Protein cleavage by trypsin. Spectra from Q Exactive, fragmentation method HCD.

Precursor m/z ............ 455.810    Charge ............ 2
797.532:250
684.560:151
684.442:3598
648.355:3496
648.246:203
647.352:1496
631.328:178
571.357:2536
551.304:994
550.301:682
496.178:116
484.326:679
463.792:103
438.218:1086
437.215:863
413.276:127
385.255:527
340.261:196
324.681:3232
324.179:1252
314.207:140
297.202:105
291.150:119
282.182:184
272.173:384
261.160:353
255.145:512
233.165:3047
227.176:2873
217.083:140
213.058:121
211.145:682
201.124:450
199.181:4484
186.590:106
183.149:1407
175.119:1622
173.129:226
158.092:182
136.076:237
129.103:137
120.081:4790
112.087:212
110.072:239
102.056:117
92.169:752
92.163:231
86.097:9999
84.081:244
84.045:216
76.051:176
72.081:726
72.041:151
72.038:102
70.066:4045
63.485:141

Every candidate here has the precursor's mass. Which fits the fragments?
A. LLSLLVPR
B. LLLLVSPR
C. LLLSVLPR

C fits best. Per candidate, the matched b and y ions number 7 for A, 7 for B and 9 for C.

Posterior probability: 0.99
Annotated peaks: 175.119 (y1); 272.173 (y2); 385.255 (y3); 484.326 (y4); 571.357 (y5); 684.442 (y6); 797.532 (y7); 227.176 (b2); 340.261 (b3); 158.092 (y1-NH3); 255.145 (y2-NH3); 199.181 (a2); 173.129 (internal LS-CO); 183.149 (internal LP-CO); 201.124 (internal LS); 211.145 (internal LP); 314.207 (internal LLS); 413.276 (internal LLSV); 70.066 (immonium P); 72.081 (immonium V); 86.097 (immonium L/I); 112.087 (immonium R-NH3)